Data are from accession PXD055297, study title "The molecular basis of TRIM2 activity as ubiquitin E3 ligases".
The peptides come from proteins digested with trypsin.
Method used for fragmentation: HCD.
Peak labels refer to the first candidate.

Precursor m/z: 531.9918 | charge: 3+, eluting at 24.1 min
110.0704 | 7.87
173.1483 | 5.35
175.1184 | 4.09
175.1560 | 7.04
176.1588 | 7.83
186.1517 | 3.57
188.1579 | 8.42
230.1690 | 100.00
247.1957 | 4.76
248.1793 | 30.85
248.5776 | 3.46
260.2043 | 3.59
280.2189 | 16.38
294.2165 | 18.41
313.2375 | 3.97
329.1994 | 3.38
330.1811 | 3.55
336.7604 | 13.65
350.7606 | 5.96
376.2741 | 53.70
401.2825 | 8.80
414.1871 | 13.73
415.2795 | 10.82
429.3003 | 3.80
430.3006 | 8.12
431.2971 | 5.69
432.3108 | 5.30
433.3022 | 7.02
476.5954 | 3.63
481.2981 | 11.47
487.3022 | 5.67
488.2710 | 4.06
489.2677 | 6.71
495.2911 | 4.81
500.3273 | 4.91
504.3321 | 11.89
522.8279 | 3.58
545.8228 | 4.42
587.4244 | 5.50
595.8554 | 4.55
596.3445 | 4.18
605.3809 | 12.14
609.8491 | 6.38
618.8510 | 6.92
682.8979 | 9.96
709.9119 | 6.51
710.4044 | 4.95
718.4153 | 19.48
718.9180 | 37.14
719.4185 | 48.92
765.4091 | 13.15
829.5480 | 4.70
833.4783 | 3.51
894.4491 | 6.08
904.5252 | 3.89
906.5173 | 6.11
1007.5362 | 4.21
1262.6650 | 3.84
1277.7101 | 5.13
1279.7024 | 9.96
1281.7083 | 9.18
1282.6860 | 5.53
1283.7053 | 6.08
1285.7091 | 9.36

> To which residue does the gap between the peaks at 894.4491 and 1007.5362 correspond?
The difference is 113.0871, which corresponds to leucine or isoleucine (L/I), residue mass 113.0841.

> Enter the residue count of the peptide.
Peptide length = 7 residues.

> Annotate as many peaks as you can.
230.1690 cleaved tag | 294.2165 b1^2+ | 350.7606 b2^2+ | 376.2741 y1 | 415.2795 b3^2+ | 487.3022 y2-17 | 495.2911 b4^2+ | 504.3321 y2 | 545.8228 b5^2+ | 587.4244 b1 | 605.3809 y3 | 609.8491 b6^2+ | 765.4091 y4 | 829.5480 b3 | 894.4491 y5 | 1007.5362 y6

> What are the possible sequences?
[TMT6plex]-K[TMT6plex]IEC[Carbamidomethyl]TQK[TMT6plex], near certain

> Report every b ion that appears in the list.
b1, b2, b3, b4, b5 and b6.

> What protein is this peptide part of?
Semaphorin-4C (Sema4c, Q64151, Mus musculus), residues 96 to 102.